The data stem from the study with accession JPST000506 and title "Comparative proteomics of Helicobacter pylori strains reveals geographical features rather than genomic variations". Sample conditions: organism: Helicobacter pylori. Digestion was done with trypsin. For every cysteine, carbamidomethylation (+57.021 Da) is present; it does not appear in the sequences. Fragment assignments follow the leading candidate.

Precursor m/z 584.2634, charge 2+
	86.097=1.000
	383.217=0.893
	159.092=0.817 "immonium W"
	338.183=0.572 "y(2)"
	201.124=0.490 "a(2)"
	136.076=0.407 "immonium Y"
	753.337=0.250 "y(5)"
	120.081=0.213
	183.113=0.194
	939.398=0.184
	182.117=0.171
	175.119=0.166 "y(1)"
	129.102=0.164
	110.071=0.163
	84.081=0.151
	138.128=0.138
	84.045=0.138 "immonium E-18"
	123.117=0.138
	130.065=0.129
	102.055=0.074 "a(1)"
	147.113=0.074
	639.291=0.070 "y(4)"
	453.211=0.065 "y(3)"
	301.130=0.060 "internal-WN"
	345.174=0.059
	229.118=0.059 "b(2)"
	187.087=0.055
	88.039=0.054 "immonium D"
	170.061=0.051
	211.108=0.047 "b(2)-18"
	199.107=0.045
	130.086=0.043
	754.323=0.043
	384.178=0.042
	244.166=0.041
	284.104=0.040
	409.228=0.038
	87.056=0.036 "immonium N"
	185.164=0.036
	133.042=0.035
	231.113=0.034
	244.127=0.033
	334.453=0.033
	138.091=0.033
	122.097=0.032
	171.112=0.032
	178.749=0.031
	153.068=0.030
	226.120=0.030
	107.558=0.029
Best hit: EVWNWDYR
Confidence: 99%
Formula: C55H70N14O15 | Error: -1.9 ppm | Matched intensity: 43% | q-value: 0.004 | Protein's organism: Helicobacter pylori | Measured neutral mass: 1166.512 Da